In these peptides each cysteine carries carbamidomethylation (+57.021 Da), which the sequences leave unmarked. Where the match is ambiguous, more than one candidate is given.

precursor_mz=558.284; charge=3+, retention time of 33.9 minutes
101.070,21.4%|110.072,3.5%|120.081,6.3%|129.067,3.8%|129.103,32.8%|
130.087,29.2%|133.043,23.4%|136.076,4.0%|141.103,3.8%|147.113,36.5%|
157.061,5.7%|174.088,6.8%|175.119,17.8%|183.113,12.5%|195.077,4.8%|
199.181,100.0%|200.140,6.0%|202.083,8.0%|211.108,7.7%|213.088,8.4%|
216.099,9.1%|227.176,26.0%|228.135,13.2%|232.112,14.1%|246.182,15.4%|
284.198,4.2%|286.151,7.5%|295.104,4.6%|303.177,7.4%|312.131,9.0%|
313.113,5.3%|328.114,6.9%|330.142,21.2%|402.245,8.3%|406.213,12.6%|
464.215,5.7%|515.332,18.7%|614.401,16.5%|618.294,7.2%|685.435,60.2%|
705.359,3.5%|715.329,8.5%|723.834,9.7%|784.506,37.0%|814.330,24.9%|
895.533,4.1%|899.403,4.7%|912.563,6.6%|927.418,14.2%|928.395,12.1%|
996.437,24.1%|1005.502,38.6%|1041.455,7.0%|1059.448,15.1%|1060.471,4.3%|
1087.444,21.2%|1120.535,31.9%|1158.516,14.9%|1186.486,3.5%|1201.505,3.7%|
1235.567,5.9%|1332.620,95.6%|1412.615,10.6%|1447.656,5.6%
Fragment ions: y1 +K (147.113), y2 +V (246.182), y3 +C (406.213), y6 +GEI (705.359), y9 +SGR (1005.502), y10 +D (1120.535), y11 +D (1235.567), y11++ (618.294), y12 +P (1332.620), y13++ +N (723.834), b2 +IL (227.176), y1-H2O (129.103), y1-NH3 (130.087), y13-NH3++ (715.329), a2 (199.181), internal-LN-CO (200.140), internal-PD (213.088), internal-LN (228.135), internal-PDD (328.114), imm. C(cam) (133.043)
Best candidate: ILNPDDSGRGEICVK (high)
Modified residues: only the fixed ones
Bond coverage: 9 of 14
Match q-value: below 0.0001
Neutral mass: 1671.830 Da
Order not fixed by the main ion series: S7-R9, G10-I12
Probable second peptide in the scan: NSQVAVLVQR, 2+, precursor 557.32. Ions: y1 (175.119), b2 (202.083), y2 (303.177), b3 (330.142), y3 (402.245), y4 (515.332), y5 (614.401), y6 (685.435), y7 (784.506), y8 (912.563)

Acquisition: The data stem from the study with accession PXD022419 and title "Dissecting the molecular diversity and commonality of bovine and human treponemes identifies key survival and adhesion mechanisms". Digestion protease: trypsin. Spectra were acquired on Q Exactive.